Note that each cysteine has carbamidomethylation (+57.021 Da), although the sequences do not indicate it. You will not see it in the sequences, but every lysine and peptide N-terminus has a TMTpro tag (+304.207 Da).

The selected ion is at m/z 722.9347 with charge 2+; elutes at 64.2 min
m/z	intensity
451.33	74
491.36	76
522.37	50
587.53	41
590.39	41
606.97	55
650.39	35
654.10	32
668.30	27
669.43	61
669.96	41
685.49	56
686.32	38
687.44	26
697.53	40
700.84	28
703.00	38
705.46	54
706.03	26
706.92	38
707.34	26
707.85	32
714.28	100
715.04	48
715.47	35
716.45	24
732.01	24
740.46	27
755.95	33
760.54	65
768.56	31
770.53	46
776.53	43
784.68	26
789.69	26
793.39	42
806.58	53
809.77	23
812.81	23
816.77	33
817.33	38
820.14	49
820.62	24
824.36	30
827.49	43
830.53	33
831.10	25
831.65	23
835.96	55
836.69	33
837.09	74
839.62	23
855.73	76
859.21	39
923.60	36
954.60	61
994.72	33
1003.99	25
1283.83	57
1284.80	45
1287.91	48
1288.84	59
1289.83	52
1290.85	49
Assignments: 714.28 -> p-H2O 2+ | 491.36 -> b2 | 855.73 -> y5 | 451.33 -> y1 | 760.54 -> b5 | 954.60 -> y6 | 685.49 -> y3 | 522.37 -> y2 | 590.39 -> b3 | 923.60 -> b6
Hits:
  ADVGIYAK (confidence 98%)
Calculated monoisotopic mass: 1443.8583 Da
Mass error: -2.4 ppm
Bond coverage: 5 of 7
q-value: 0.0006
Protein: Serine protease 58 (PRSS58, F6V448)
Residues: 219-226
Order not fixed by the main ion series: A1-D2, G4-I5

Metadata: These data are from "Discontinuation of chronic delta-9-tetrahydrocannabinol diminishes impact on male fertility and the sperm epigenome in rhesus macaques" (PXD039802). Sampled organism(s): Macaca mulatta. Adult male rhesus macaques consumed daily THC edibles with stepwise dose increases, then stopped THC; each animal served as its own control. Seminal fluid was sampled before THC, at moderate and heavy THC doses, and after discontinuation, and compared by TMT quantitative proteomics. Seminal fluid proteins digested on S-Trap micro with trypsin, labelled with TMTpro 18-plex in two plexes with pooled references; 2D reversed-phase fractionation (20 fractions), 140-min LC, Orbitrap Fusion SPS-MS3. Recorded for this sample: run type: fraction series; material: seminal fluid; mixed conditions: pre-THC, moderate THC, heavy THC and post-discontinuation samples plus pooled reference. Cleavage enzyme: trypsin. For these measurements the instrument was Orbitrap Fusion. Fragment m/z values are accurate only to about 0.5.